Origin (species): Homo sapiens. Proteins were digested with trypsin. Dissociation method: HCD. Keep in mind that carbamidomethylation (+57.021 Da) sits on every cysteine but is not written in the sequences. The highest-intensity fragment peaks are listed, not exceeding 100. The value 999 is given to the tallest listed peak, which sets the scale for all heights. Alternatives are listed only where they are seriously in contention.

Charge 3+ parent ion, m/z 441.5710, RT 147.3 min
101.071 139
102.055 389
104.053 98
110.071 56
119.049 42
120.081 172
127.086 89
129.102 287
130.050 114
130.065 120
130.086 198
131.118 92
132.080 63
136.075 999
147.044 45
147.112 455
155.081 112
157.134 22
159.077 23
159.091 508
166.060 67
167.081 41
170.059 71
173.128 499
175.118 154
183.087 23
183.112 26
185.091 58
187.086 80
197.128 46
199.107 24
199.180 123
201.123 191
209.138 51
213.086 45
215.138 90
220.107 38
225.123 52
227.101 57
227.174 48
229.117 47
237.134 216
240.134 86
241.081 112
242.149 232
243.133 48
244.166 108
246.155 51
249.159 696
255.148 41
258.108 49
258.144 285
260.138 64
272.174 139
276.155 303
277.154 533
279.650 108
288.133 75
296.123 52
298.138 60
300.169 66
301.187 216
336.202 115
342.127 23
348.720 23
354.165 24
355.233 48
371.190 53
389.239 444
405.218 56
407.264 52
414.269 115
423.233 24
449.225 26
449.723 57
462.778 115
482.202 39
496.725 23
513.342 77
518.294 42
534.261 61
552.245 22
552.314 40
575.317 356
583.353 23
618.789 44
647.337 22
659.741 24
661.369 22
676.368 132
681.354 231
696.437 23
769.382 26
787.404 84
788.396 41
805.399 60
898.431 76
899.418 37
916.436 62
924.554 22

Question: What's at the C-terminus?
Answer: Lysine, i.e. K.

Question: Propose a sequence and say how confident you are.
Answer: YLLQETWLEK
P(correct): 0.99

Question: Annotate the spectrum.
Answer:
- y1 +K, 147.112
- y2 +E, 276.155
- y3 +L, 389.239
- y4 +W, 575.317
- y5 +T, 676.368
- y6 +E, 805.399
- b2 +YL, 277.154
- b4 +LQ, 518.294
- b5 +E, 647.337
- y1-H2O, 129.102
- y1-NH3, 130.086
- y2-H2O, 258.144
- y4-NH3 2+, 279.650
- y6-H2O, 787.404
- y7-NH3, 916.436
- a2, 249.159
- internal LL-CO, 199.180
- internal LE-CO, 215.138
- internal LE-H2O, 225.123
- internal LL, 227.174
- internal LQ, 242.149
- internal LE, 243.133
- internal QE, 258.108
- internal TW-CO, 260.138
- internal WL-CO, 272.174
- internal TW, 288.133
- internal WL, 300.169
- internal LLQ, 355.233
- internal LQE, 371.190
- immonium Q, 101.071
- immonium E, 102.055
- immonium Y, 136.075
- immonium W, 159.091

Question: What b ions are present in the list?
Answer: b2, b4 and b5.